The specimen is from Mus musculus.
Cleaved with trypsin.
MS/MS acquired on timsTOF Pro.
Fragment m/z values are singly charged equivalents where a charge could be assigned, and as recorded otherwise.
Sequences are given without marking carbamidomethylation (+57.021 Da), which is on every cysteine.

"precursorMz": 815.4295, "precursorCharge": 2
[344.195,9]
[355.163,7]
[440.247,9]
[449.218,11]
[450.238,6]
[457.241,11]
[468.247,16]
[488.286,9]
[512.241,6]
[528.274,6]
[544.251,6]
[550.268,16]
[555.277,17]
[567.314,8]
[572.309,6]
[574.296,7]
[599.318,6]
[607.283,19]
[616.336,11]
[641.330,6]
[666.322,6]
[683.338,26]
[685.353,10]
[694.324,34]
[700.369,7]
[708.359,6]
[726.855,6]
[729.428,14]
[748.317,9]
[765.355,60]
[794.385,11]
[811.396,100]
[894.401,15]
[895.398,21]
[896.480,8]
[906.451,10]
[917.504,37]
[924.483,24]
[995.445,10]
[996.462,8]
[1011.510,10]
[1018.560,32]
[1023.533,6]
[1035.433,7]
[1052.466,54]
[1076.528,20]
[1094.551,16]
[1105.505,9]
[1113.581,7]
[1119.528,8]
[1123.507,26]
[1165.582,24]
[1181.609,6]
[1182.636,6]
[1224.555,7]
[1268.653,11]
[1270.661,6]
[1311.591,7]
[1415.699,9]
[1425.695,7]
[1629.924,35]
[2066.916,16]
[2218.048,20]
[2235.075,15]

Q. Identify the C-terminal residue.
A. K (lysine).

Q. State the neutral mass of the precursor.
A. 1628.844 Da, i.e. (m/z − 1.00728) × 2.

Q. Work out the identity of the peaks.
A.
488.286 → y4
616.336 → y5
729.428 → y6
917.504 → y8
1018.560 → y9
1181.609 → y10
1268.653 → y11
1415.699 → y12
708.359 → y12++
599.318 → y5-NH3
344.195 → b3-H2O

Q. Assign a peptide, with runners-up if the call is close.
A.
* LTFSYTTSIQNLNK 99%